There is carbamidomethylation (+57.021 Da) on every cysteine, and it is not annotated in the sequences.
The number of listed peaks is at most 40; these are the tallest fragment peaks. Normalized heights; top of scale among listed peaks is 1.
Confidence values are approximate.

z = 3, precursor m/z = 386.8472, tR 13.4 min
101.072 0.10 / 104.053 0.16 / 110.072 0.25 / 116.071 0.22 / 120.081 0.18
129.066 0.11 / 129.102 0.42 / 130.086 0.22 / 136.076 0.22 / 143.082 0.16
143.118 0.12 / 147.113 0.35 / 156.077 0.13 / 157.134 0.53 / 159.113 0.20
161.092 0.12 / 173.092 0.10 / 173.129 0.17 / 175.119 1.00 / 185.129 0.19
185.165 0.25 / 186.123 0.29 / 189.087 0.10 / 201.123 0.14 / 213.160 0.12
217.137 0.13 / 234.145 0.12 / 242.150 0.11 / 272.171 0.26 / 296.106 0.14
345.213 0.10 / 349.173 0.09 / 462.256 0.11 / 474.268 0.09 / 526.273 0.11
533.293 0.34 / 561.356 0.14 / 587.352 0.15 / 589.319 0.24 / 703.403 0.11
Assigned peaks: immonium H = 110.072; y1-H2O = 129.102; y1-NH3 = 130.086; immonium Y = 136.076; y1 = 147.113; a2 = 161.092; b2 = 189.087; y2 = 234.145
Putative IDs:
1. STCYYHLSK (probable, 90%)
Modified residues: only the fixed ones | Molecular formula: C51H75N13O16S | Share of listed intensity explained: 22% | Cleavages seen: 3 of 8

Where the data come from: Organism(s): Arabidopsis thaliana. Experimental condition: material: anthers; time: flower stage 12-15; genotype: wild type; extract: anti-FLAG immunoprecipitation. Peptides were generated by digestion with trypsin. Instrument used: LTQ. Fragmentation used: HCD.